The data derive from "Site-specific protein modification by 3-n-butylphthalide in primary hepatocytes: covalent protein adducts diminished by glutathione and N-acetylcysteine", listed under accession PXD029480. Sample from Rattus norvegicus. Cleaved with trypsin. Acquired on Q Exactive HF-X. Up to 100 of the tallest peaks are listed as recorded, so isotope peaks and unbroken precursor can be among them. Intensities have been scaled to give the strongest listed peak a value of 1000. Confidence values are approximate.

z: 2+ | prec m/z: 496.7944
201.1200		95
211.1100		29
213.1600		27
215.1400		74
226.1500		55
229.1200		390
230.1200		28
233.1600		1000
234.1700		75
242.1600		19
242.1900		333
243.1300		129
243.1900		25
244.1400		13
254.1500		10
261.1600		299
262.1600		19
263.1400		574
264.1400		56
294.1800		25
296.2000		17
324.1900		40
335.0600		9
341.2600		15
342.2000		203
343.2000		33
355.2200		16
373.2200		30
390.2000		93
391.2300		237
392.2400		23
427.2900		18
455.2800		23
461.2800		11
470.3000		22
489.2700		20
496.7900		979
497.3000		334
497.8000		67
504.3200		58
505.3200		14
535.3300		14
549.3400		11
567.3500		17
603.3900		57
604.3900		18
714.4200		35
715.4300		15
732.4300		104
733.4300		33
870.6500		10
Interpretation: FLEVIKPF
Confidence: 99%
Modifications: none
Error: -0.0 ppm
Explained intensity: 32%
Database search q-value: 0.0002
Specificity: one end was not made by the enzyme
Peak annotations: 261.1600 (b2+), 263.1400 (y2+), 324.1900 (internal-LEV-H2O), 342.2000 (internal-LEV), 343.2000 (internal-LEV 13C), 390.2000 (b3+), 391.2300 (y3+), 461.2800 (a4+), 470.3000 (internal-EVIK), 489.2700 (b4+), 504.3200 (y4+), 505.3200 (y4+ 13C), 603.3900 (y5+), 604.3900 (y5+ 13C), 714.4200 (y6-H2O+), 715.4300 (y6-H2O+ 13C), 732.4300 (y6+), 733.4300 (y6+ 13C)